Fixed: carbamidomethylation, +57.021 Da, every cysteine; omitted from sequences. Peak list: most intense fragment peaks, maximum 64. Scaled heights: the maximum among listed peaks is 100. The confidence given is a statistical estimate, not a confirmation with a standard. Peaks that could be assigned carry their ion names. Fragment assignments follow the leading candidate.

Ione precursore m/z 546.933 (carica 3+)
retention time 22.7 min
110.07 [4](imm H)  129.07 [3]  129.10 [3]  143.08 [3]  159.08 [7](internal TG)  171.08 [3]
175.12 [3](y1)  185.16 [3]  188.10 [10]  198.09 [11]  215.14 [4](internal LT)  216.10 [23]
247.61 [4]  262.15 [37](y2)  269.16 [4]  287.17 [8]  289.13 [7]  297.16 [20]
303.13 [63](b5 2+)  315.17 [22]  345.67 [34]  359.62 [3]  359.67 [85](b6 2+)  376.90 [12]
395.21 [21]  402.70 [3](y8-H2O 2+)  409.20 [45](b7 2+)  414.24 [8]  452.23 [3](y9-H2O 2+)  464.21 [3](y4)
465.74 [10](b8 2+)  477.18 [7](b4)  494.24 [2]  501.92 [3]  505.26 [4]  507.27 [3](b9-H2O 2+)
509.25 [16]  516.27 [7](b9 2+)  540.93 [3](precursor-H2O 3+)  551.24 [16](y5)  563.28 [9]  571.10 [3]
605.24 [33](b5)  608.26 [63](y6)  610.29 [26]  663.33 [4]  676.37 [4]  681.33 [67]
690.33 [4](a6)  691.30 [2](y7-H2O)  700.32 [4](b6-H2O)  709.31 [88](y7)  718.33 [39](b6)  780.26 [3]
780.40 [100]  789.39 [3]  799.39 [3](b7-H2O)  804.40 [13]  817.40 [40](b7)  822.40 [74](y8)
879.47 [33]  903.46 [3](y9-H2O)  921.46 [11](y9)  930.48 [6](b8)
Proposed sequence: HSHDQLVLTGSSDSR
Estimated probability: 0.99
Mods: none | Chemical formula: C66H107N23O26 | Backbone bonds with an ion: 10 of 14 | Observed mass: 1637.777 Da

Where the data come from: Taxon: Homo sapiens. Note that fragmentation was by HCD.